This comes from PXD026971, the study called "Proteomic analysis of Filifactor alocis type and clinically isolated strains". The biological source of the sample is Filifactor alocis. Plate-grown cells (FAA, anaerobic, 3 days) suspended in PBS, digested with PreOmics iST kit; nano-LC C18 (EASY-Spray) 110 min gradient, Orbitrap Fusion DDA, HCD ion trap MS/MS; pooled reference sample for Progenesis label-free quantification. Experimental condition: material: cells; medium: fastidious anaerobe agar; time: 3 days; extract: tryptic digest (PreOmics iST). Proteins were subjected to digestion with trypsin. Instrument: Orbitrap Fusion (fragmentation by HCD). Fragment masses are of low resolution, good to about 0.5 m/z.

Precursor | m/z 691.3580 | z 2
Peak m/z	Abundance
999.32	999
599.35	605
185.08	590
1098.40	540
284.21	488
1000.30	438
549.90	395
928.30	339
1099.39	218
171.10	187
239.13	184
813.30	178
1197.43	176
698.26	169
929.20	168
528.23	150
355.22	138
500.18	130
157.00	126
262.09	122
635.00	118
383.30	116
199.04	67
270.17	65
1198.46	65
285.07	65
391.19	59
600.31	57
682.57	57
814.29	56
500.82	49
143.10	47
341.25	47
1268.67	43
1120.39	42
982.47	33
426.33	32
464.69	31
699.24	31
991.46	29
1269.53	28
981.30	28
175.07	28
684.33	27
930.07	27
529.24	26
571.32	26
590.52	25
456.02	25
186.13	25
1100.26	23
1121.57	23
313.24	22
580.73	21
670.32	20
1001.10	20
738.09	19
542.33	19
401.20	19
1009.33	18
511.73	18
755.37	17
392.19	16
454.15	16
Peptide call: IAVVADDVAHESR - confident, 99%
Modifications: none
Monoisotopic mass: 1380.6997 Da
Error: +1.2 ppm
Bond coverage: 11 of 12
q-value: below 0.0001
Protein: 2-hydroxyglutaryl-CoA dehydratase D-component (hgdB, D6GTN6)
Position in protein: 256-268
Protein's organism: Filifactor alocis
Observed mass: 1380.701 Da
Order not fixed by the main ion series: V8-A9
Fragment annotation:
m/z 999.32: y9
m/z 599.35: y5 or y11^2
m/z 185.08: b2
m/z 1098.40: y10
m/z 284.21: b3
m/z 1000.30: y9 M+1
m/z 549.90: y10^2
m/z 928.30: y8
m/z 1099.39: y10 M+1
m/z 813.30: y7
m/z 1197.43: y11
m/z 698.26: y6
m/z 929.20: y8 M+1
m/z 528.23: y4
m/z 355.22: a4
m/z 500.18: y9^2
m/z 157.00: y1-18 or a2
m/z 262.09: y2
m/z 635.00: y12^2
m/z 383.30: b4
m/z 1198.46: y11 M+1
m/z 391.19: y3
m/z 814.29: y7 M+1
m/z 1268.67: y12
m/z 1120.39: b11
m/z 426.33: a5
m/z 464.69: y8^2
m/z 699.24: y6 M+1
m/z 991.46: b10
m/z 1269.53: y12 M+1
m/z 981.30: y9-18
m/z 175.07: y1
m/z 684.33: b7
m/z 529.24: y4 M+1
m/z 1121.57: b11 M+1
m/z 392.19: y3 M+1
m/z 454.15: b5